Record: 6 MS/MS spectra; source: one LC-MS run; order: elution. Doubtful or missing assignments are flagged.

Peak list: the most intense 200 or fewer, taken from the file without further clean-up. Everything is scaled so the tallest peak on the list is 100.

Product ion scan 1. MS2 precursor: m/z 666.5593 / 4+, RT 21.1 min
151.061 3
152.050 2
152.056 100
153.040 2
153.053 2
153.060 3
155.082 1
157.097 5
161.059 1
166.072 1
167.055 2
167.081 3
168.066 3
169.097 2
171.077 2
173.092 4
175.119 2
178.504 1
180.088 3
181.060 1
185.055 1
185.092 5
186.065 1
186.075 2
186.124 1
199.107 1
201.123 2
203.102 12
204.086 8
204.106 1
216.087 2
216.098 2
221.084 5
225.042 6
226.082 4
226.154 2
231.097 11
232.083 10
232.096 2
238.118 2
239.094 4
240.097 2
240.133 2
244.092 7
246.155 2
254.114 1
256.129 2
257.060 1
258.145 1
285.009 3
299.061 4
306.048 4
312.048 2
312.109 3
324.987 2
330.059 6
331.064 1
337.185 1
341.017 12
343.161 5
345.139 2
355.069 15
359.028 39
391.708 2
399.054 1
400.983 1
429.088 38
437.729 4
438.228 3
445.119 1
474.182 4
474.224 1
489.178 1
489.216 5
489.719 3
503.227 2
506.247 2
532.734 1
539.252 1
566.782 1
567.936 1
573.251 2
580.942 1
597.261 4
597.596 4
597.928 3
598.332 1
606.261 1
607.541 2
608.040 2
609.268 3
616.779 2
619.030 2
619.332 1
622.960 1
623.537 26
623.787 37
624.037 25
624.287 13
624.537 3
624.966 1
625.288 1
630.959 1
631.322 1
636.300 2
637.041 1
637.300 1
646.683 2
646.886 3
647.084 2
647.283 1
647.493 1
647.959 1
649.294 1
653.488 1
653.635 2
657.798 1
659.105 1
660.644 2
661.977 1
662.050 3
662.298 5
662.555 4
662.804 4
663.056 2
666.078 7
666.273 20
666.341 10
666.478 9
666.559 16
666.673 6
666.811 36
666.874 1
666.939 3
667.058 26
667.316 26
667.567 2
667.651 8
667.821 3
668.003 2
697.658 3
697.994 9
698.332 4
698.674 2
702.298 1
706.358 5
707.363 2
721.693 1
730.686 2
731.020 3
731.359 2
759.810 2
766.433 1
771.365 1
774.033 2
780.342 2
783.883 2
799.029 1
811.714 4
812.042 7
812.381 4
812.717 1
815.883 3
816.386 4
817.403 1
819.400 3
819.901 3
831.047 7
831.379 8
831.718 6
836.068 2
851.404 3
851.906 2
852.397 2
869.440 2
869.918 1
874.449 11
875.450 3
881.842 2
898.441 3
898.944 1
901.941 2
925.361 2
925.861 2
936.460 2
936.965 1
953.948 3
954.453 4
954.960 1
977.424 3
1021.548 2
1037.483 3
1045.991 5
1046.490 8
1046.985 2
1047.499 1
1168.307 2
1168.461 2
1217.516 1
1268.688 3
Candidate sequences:
#1 TENEVPSPASSHHSSNQPASLTEEK - highly likely, 90%
Assigned peaks:
203.102,y3^2
231.097,b2
258.145,y2-18
345.139,b3
437.729,y8^2
438.228,y8^2 M+1
474.182,b4
489.216,y4-17
506.247,y4
573.251,b5
597.261,b17^3
597.596,b17^3 M+1
597.928,b17^3 M+2
619.332,y5
636.300,y18^3
662.050,parent-18^4
662.298,parent-17^4
662.555,parent-17^4 M+1
662.804,parent-17^4 M+2
663.056,parent-17^4 M+3
666.559,parent^4
666.811,parent^4 M+1
667.058,parent^4 M+2
697.658,y20^3
706.358,y6
707.363,y6 M+1
730.686,y21^3
731.020,y21^3 M+1
731.359,y21^3 M+2
811.714,y23^3
812.042,y23^3 M+1
812.381,y23^3 M+2
812.717,y23^3 M+3
874.449,y8
875.450,y8 M+1
953.948,y18^2
954.453,y18^2 M+1
954.960,y18^2 M+2
1037.483,y20-17^2
1045.991,y20^2
1046.490,y20^2 M+1
1046.985,y20^2 M+2

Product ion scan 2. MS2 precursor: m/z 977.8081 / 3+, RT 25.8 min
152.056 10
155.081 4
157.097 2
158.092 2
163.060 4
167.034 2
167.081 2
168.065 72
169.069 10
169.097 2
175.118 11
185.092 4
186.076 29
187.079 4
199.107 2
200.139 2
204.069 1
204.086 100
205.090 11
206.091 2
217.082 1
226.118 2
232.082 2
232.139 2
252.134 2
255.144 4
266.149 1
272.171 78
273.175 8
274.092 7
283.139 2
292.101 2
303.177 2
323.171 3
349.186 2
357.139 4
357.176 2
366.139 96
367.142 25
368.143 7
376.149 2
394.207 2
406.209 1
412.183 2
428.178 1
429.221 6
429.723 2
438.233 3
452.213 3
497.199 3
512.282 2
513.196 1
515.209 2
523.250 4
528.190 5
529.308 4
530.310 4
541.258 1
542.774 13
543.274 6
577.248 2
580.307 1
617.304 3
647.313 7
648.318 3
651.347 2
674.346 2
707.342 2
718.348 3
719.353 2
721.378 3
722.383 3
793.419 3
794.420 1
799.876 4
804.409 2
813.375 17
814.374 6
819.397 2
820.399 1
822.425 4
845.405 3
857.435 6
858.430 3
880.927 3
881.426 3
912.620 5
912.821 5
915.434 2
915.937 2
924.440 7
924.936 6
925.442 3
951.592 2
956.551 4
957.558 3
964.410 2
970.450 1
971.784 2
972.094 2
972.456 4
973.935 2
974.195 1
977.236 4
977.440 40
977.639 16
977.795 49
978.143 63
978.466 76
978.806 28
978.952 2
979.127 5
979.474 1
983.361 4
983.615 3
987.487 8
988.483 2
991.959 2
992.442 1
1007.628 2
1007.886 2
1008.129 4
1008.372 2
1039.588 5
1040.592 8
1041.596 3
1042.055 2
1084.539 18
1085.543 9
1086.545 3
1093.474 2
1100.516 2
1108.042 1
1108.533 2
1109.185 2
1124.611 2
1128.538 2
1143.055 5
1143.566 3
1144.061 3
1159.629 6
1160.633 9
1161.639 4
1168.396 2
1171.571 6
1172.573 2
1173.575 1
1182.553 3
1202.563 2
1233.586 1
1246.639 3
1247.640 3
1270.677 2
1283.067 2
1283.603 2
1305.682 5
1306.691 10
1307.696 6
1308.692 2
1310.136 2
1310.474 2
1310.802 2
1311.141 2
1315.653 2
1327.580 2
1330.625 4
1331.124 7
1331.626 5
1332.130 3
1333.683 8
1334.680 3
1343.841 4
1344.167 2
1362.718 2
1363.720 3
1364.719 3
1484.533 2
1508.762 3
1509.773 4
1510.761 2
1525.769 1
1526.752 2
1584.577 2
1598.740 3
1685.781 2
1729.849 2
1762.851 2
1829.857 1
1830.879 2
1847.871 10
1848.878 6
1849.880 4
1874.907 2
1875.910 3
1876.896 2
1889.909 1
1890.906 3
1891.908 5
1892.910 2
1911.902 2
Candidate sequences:
#1 AAKPGPAEAPSPTASPSGDASPPATAPYDPR - highly likely, 90%
Assigned peaks:
158.092,y1-17
175.118,y1
226.118,int. GPA
252.134,int. PGP
255.144,y2-17
266.149,int. PPA
272.171,y2
273.175,y2 M+1
323.171,int. PGPA
357.139,int. PSGD
357.176,int. SPTA
376.149,int. PYD
428.178,int. PSGDA
438.233,int. PPATA
452.213,int. PGPAE
515.209,int. PSGDAS
523.250,int. PGPAEA
541.258,int. PSPTAS
542.774,y10^2
543.274,y10^2 M+1
647.313,y5
648.318,y5 M+1
718.348,y6
719.353,y6 M+1
793.419,b9
794.420,b9 M+1
799.876,y16^2
819.397,y7
820.399,y7 M+1
845.405,b19^2
880.927,b20^2
881.426,b20^2 M+1
915.434,b21-18^2
915.937,b21-18^2 M+1
924.440,b21^2
924.936,b21^2 M+1
925.442,b21^2 M+2
987.487,y9
988.483,y9 M+1
1084.539,y10
1085.543,y10 M+1
1086.545,y10 M+2
1143.055,b26^2
1143.566,b26^2 M+1
1144.061,b26^2 M+2
1171.571,y11
1172.573,y11 M+1
1173.575,y11 M+2
1246.639,b14
1247.640,b14 M+1
1305.682,a15
1315.653,b15-18
1330.625,b29^2
1331.124,y28^2
1331.626,y28^2 M+1
1332.130,y28^2 M+2
1333.683,b15
1334.680,b15 M+1
1598.740,y16
1685.781,y17
1829.857,b21-18
1847.871,b21
1848.878,b21 M+1
1849.880,b21 M+2
Probable second peptide in the scan: LHGHLYTPGQEITNDC[Carbamidomethyl]EQC[Carbamidomethyl]VC[Carbamidomethyl]NAGR (3+, m/z 977.10): y2 232.139, y3 303.177, y5 577.248, b6 721.378, b7 822.425, y8 964.410

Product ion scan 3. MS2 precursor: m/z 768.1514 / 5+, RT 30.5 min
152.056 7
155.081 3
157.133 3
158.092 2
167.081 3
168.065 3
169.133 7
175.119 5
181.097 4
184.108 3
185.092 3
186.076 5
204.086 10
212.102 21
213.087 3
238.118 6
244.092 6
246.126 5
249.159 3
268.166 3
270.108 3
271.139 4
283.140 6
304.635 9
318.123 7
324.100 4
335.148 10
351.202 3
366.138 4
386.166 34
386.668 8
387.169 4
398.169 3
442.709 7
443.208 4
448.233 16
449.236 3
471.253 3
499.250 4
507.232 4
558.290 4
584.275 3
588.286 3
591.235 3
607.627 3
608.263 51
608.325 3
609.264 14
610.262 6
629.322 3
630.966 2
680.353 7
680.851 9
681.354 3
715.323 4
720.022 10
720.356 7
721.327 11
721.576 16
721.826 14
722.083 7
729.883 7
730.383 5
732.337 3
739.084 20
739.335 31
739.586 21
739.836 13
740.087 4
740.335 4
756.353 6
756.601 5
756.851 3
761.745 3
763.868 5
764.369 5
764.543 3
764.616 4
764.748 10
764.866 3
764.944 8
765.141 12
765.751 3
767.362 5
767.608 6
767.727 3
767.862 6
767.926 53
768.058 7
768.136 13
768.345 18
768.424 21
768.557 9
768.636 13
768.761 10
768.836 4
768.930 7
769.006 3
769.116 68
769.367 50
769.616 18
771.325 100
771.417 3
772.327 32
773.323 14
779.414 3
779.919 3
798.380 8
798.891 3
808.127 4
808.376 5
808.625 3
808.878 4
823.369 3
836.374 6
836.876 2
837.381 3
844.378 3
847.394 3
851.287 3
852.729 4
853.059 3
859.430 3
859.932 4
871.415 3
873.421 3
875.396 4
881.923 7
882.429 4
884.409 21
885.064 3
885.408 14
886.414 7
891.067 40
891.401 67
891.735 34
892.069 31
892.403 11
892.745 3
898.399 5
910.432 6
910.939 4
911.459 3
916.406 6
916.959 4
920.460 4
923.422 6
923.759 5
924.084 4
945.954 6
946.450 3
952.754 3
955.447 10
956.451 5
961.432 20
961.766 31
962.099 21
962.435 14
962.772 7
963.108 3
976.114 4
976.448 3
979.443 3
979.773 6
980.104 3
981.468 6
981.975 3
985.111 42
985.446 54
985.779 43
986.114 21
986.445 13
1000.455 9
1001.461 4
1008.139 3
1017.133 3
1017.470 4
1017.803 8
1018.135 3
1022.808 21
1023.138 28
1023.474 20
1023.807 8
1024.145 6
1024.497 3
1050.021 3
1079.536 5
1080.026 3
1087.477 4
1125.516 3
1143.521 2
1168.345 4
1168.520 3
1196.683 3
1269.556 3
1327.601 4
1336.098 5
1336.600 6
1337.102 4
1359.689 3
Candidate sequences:
#1 AAQDIKDEEPGDLGRPKPEC[Carbamidomethyl]EGYDPNALYC[Carbamidomethyl]IC[Carbamidomethyl]R - almost certain, 99%
Assigned peaks:
155.081,int. PG
158.092,y1-17
175.119,y1
184.108,int. PN-28
185.092,int. DP-28
212.102,int. PN
213.087,int. DP
244.092,int. QD
270.108,int. PGD
271.139,b3
283.140,int. PNA
304.635,y4^2
318.123,y2-17
324.100,int. YC[Carbamidomethyl]
335.148,y2
386.166,b4
387.169,b4 M+1
398.169,int. DPNA
442.709,y6^2
443.208,y6^2 M+1
448.233,y3
449.236,y3 M+1
471.253,a5
499.250,b5
591.235,y4-17
608.263,y4
609.264,y4 M+1
610.262,y4 M+2
764.543,parent-18^5
764.748,parent-17^5
764.944,parent-17^5 M+1
765.141,parent-17^5 M+2
771.325,y5
772.327,y5 M+1
798.380,b15^2
852.729,b23^3
853.059,b23^3 M+1
871.415,b8
884.409,y6
885.408,y6 M+1
886.414,y6 M+2
891.067,b24^3
891.401,b24^3 M+1
891.735,b24^3 M+2
892.069,b24^3 M+3
923.422,b25^3
923.759,b25^3 M+1
955.447,y7
956.451,y7 M+1
961.432,b26^3
961.766,b26^3 M+1
962.099,b26^3 M+2
962.435,b26^3 M+3
985.111,b27^3
985.446,b27^3 M+1
985.779,b27^3 M+2
986.114,b27^3 M+3
1000.455,b9
1001.461,b9 M+1
1022.808,b28^3
1023.138,b28^3 M+1
1023.474,b28^3 M+2
1023.807,b28^3 M+3
1269.556,b12
1336.098,b24^2
1336.600,b24^2 M+1
1337.102,b24^2 M+2

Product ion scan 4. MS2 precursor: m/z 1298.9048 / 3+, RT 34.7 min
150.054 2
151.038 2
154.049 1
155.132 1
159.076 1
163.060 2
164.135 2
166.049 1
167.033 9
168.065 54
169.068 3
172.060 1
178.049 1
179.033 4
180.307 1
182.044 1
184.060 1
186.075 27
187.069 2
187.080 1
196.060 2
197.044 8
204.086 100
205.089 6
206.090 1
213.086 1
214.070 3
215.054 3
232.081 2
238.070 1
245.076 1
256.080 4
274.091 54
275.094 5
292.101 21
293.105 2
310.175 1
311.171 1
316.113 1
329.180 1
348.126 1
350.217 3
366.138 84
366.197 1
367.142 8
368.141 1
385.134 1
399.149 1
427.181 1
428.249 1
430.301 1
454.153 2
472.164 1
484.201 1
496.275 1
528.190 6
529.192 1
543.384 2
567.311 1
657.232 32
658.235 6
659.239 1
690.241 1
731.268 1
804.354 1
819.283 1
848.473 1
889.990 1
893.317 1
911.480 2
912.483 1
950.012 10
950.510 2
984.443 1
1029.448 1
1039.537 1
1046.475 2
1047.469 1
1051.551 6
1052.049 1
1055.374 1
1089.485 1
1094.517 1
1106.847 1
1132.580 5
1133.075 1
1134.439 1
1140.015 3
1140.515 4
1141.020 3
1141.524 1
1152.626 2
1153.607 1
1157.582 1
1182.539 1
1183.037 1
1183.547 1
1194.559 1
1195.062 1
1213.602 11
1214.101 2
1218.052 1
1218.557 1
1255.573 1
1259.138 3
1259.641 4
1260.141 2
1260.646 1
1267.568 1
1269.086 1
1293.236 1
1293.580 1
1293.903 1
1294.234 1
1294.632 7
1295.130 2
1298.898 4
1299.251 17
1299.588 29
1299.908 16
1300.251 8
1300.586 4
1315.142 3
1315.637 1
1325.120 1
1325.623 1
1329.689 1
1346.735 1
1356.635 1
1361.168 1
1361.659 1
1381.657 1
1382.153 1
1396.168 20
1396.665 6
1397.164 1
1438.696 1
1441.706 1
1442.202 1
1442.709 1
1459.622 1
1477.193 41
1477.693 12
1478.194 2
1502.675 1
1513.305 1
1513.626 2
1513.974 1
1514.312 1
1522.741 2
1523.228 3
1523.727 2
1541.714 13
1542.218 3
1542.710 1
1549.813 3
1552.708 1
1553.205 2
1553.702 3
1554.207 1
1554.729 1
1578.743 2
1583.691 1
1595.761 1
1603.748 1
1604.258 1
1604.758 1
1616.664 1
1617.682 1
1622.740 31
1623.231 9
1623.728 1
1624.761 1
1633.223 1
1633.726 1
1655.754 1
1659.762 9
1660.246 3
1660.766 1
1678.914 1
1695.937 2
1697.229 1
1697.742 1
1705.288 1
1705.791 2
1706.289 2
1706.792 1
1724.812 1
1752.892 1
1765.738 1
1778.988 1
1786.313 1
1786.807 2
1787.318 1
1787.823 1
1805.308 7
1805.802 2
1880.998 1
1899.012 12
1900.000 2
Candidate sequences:
#1 DAESVEC[Carbamidomethyl]PDADSLNIPDVDEEGYSIKPETNQNDTK - about even, 60%
Assigned peaks:
159.076,a2
187.069,b2
316.113,b3
385.134,b4-18
484.201,b5-18
984.443,y17^2
1029.448,y9-17
1046.475,y9
1047.469,y9 M+1
1140.015,y20^2
1140.515,y20^2 M+1
1141.020,y20^2 M+2
1141.524,y20^2 M+3
1293.236,parent-17^3
1293.580,parent-17^3 M+1
1293.903,parent-17^3 M+2
1294.234,parent-17^3 M+3
1298.898,parent^3
1552.708,y28^2
1553.205,y28^2 M+1
1553.702,y28^2 M+2
1554.207,y28^2 M+3
1616.664,b15
1697.229,y30^2
1697.742,y30^2 M+1

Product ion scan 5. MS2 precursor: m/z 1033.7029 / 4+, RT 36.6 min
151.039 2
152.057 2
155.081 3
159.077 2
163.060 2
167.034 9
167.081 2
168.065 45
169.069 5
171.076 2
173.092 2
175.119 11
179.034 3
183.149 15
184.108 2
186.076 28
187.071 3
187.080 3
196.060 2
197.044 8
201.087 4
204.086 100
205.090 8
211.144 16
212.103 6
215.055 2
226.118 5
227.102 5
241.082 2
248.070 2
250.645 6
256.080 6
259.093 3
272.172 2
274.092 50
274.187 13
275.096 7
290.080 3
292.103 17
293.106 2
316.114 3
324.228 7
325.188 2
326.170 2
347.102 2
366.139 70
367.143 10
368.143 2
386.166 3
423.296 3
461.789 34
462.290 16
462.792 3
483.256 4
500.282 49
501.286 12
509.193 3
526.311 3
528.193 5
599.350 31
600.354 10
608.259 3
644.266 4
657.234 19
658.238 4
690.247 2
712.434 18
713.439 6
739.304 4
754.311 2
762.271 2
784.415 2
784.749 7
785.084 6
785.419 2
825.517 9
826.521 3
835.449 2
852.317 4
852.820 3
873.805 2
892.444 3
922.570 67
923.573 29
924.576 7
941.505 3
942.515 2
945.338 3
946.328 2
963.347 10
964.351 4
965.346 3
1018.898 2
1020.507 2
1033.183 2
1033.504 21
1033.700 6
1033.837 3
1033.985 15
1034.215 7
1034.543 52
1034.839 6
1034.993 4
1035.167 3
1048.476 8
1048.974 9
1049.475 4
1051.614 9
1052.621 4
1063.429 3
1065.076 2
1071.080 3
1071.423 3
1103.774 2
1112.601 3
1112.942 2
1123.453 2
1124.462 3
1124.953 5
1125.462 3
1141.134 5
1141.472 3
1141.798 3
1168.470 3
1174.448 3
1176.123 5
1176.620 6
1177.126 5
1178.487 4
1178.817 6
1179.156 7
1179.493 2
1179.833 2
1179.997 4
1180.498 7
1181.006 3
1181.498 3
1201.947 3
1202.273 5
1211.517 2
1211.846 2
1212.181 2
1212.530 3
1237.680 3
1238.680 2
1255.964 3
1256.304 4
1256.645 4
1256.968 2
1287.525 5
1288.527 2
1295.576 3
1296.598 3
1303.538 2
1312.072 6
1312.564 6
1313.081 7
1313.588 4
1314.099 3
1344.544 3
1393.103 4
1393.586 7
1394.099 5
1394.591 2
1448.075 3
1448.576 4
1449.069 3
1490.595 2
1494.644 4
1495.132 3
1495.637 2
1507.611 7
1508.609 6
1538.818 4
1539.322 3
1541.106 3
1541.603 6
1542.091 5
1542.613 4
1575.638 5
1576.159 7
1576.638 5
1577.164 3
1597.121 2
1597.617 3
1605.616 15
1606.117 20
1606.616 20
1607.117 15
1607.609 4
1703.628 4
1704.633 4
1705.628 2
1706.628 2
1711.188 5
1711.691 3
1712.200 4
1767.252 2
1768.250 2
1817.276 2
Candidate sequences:
#1 AEGQSC[Carbamidomethyl]ESNPNLGYPC[Carbamidomethyl]NHVMLSC[Carbamidomethyl]C[Carbamidomethyl]EGEEPLIVPEVR - almost certain, 99%
Assigned peaks:
173.092,a2
175.119,y1
201.087,b2
250.645,y4^2
274.187,y2
316.114,int. EGE
324.228,int. PLI
325.188,int. PNL
326.170,int. VPE
347.102,int. C[Carbamidomethyl]EG
386.166,b4
423.296,int. PLIV
461.789,y8^2
462.290,y8^2 M+1
462.792,y8^2 M+2
483.256,y4-17
500.282,y4
501.286,y4 M+1
509.193,int. PC[Carbamidomethyl]NH
526.311,y9^2
599.350,y5
600.354,y5 M+1
608.259,int. PC[Carbamidomethyl]NHV
712.434,y6
713.439,y6 M+1
739.304,int. PC[Carbamidomethyl]NHVM
762.271,b7
825.517,y7
826.521,y7 M+1
922.570,y8
923.573,y8 M+1
924.576,y8 M+2
945.338,b9-18
946.328,b9-17
963.347,b9
964.351,b9 M+1
1033.700,parent^4
1051.614,y9
1052.621,y9 M+1
1123.453,b20^2
1174.448,b11
1179.997,b21^2
1180.498,b21^2 M+1
1181.006,b21^2 M+2
1181.498,b21^2 M+3
1237.680,y11
1238.680,y11 M+1
1287.525,b12
1288.527,b12 M+1
1303.538,b23^2
1344.544,b13
1448.075,b25^2
1448.576,b25^2 M+1
1449.069,b25^2 M+2
1490.595,b14-17
1507.611,b14
1508.609,b14 M+1
1541.106,b27^2
1541.603,b27^2 M+1
1605.616,b28^2
1606.117,b28^2 M+1
1606.616,b28^2 M+2
1607.117,b28^2 M+3

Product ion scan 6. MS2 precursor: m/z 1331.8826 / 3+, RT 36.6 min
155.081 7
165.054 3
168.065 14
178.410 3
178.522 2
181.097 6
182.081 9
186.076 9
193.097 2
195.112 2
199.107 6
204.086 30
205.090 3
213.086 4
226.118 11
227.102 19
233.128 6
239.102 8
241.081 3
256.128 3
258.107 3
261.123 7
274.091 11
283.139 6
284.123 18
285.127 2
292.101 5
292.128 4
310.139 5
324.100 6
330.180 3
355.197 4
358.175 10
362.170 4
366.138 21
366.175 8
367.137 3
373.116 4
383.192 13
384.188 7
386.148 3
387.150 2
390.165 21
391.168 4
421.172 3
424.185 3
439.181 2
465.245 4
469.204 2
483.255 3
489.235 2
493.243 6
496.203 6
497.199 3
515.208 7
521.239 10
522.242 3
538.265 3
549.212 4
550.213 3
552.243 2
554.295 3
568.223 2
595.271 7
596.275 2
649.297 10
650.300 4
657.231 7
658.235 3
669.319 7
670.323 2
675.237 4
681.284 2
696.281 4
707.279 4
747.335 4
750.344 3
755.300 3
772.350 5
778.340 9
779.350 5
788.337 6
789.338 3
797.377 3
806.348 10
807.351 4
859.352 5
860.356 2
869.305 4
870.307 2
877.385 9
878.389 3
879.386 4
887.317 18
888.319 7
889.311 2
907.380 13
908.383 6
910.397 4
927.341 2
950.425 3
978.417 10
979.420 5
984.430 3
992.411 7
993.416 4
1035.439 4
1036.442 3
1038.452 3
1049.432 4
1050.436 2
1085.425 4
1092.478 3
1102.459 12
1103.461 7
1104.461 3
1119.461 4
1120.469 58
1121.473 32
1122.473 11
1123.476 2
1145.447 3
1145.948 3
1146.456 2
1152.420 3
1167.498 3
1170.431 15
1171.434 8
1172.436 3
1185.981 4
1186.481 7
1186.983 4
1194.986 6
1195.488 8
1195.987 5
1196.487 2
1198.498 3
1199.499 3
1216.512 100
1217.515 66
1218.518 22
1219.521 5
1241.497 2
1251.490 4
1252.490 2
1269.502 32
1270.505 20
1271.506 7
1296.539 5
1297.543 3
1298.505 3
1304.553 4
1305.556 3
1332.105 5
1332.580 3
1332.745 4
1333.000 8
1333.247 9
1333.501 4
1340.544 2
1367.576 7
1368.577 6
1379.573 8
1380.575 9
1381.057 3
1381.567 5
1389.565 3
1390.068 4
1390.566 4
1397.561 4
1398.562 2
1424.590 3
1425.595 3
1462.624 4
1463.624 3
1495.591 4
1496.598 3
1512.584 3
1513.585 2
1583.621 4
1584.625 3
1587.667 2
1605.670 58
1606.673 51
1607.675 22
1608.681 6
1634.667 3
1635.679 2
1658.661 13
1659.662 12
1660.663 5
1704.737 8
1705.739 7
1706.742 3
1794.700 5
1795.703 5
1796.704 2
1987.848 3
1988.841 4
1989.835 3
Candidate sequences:
#1 YC[Carbamidomethyl]PQGTVADGAPSGTGDC[Carbamidomethyl]PDPGEVPEYPPYYQEEAGY - almost certain, 99%
Assigned peaks:
182.081,y1
226.118,int. GAP
239.102,y2
256.128,int. APS
258.107,int. EAG
283.139,int. PQG
284.123,int. PGE
285.127,int. PGE M+1
292.128,y3-18
310.139,y3
324.100,b2
358.175,int. YPP
373.116,int. DC[Carbamidomethyl]P
383.192,int. PGEV
384.188,int. PQGT
386.148,int. C[Carbamidomethyl]PQ
387.150,int. QEE
390.165,int. PEY
391.168,int. PEY M+1
421.172,y4-18
424.185,int. PYY
439.181,y4
483.255,int. PQGTV
489.235,int. VPEY
496.203,int. PDPGE
515.208,int. PSGTGD
521.239,int. YPPY
522.242,int. YPPY M+1
549.212,b4
550.213,int. YQEE
552.243,int. PYYQ
554.295,int. PQGTVA
568.223,y5
595.271,int. PDPGEV
596.275,int. PDPGEV M+1
649.297,int. PPYYQ
650.300,int. PPYYQ M+1
681.284,int. PYYQE
696.281,y6
707.279,b6
747.335,int. PEYPPY
778.340,int. PPYYQE
779.350,int. PPYYQE M+1
788.337,b7-18
789.338,b7-18 M+1
806.348,b7
807.351,b7 M+1
859.352,y7
860.356,y7 M+1
877.385,b8
878.389,b8 M+1
992.411,b9
993.416,b9 M+1
1049.432,b10
1050.436,b10 M+1
1092.478,a11
1102.459,b11-18
1103.461,b11-18 M+1
1104.461,b11-18 M+2
1119.461,y9
1120.469,b11
1121.473,b11 M+1
1122.473,b11 M+2
1123.476,b11 M+3
1198.498,y10-18
1199.499,y10-18 M+1
1216.512,y10
1217.515,y10 M+1
1218.518,y10 M+2
1219.521,y10 M+3
1304.553,b13
1305.556,b13 M+1
1379.573,y11
1380.575,y11 M+1
1381.567,y11 M+2
1462.624,b15
1463.624,b15 M+1
1587.667,y13-18
1605.670,y13
1606.673,a17
1607.675,a17 M+1
1608.681,a17 M+2
1634.667,b17
1635.679,b17 M+1
1704.737,y14
1705.739,y14 M+1
1706.742,y14 M+2
1794.700,b18
1795.703,b18 M+1
1796.704,b18 M+2
1987.848,y17
1988.841,y17 M+1
1989.835,y17 M+2

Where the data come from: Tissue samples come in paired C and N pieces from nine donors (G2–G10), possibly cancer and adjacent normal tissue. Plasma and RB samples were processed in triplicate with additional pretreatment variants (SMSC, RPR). Cleavage enzyme: trypsin. Fragmentation method: HCD.